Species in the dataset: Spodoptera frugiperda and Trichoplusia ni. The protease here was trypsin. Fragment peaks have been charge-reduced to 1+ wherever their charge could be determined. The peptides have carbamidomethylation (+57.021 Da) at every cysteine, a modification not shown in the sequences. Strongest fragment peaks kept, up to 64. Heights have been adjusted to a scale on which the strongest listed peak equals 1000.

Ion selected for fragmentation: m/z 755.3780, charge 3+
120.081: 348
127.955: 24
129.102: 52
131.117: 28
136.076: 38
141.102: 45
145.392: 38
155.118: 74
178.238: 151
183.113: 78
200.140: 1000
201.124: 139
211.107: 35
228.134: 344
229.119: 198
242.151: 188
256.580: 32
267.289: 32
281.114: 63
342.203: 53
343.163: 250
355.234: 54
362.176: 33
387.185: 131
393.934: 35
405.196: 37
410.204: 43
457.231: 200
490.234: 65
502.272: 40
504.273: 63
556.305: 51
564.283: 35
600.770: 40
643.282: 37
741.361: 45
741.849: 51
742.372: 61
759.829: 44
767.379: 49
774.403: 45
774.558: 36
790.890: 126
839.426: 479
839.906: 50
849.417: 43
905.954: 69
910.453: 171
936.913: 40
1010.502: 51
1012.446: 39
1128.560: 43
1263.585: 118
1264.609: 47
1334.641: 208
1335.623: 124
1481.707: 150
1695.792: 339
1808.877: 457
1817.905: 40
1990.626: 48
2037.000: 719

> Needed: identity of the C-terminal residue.
The residue is lysine (K).

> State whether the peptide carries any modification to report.
No reportable modification.

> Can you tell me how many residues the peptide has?
20 residues in total.

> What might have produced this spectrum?
NIDIIDVFATDHAPHTVEEK, 99%

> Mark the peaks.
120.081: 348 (Imm-F)
127.955: 24 (unassigned)
129.102: 52 (y1-H2O)
131.117: 28 (unassigned)
136.076: 38 (unassigned)
141.102: 45 (unassigned)
145.392: 38 (unassigned)
155.118: 74 (unassigned)
178.238: 151 (unassigned)
183.113: 78 (int TV-H2O)
200.140: 1000 (a2)
201.124: 139 (int TV)
211.107: 35 (b2-NH3)
228.134: 344 (b2)
229.119: 198 (int ID)
242.151: 188 (unassigned)
256.580: 32 (unassigned)
267.289: 32 (unassigned)
281.114: 63 (unassigned)
342.203: 53 (int IDI)
343.163: 250 (b3)
355.234: 54 (unassigned)
362.176: 33 (unassigned)
387.185: 131 (y3-H2O)
393.934: 35 (unassigned)
405.196: 37 (y3)
410.204: 43 (unassigned)
457.231: 200 (int DIID)
490.234: 65 (unassigned)
502.272: 40 (unassigned)
504.273: 63 (y4)
556.305: 51 (unassigned)
564.283: 35 (unassigned)
600.770: 40 (unassigned)
643.282: 37 (unassigned)
741.361: 45 (y13²⁺)
741.849: 51 (unassigned)
742.372: 61 (y6)
759.829: 44 (unassigned)
767.379: 49 (unassigned)
774.403: 45 (unassigned)
774.558: 36 (unassigned)
790.890: 126 (y14²⁺)
839.426: 479 (y7)
839.906: 50 (unassigned)
849.417: 43 (unassigned)
905.954: 69 (unassigned)
910.453: 171 (y8)
936.913: 40 (unassigned)
1010.502: 51 (y18-NH3²⁺)
1012.446: 39 (unassigned)
1128.560: 43 (unassigned)
1263.585: 118 (y11)
1264.609: 47 (unassigned)
1334.641: 208 (y12)
1335.623: 124 (unassigned)
1481.707: 150 (y13)
1695.792: 339 (y15)
1808.877: 457 (y16)
1817.905: 40 (unassigned)
1990.626: 48 (unassigned)
2037.000: 719 (y18)

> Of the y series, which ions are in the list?
y3, y4, y6, y7, y8, y11, y12, y13, y14, y15, y16 and y18.